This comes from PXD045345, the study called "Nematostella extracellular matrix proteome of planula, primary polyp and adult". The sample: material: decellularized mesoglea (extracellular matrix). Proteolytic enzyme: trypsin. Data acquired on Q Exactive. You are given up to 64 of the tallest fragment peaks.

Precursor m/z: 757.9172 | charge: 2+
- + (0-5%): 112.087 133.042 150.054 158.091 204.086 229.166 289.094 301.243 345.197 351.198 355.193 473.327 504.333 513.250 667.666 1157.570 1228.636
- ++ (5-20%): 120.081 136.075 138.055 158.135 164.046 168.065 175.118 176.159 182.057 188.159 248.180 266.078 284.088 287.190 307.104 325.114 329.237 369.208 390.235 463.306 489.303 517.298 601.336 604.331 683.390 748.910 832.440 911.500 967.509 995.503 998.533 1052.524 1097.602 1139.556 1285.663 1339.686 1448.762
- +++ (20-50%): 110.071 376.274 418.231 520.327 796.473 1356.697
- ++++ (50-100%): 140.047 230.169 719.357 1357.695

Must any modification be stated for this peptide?
Yes, it carries a TMT 6/10/11-plex tag on K11.

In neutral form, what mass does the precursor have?
1513.820 Da, obtained as 2 × (m/z − 1.00728).

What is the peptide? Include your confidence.
DVLYIDIYGSK[TMT6plex]
Match probability: 99%

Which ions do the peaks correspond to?
136.08 [immonium Y]; 230.17 [cleaved tag]; 376.27 [y1+]; 390.24 [internal-LYI]; 463.31 [y2+]; 489.30 [internal-VLYI]; 520.33 [y3+]; 604.33 [b5+]; 683.39 [y4+]; 719.36 [b6+]; 748.91 [p-H2O++]; 796.47 [y5+]; 832.44 [b7+]; 911.50 [y6+]; 967.51 [a8+]; 995.50 [b8+]; 1052.52 [b9+]; 1139.56 [b10+]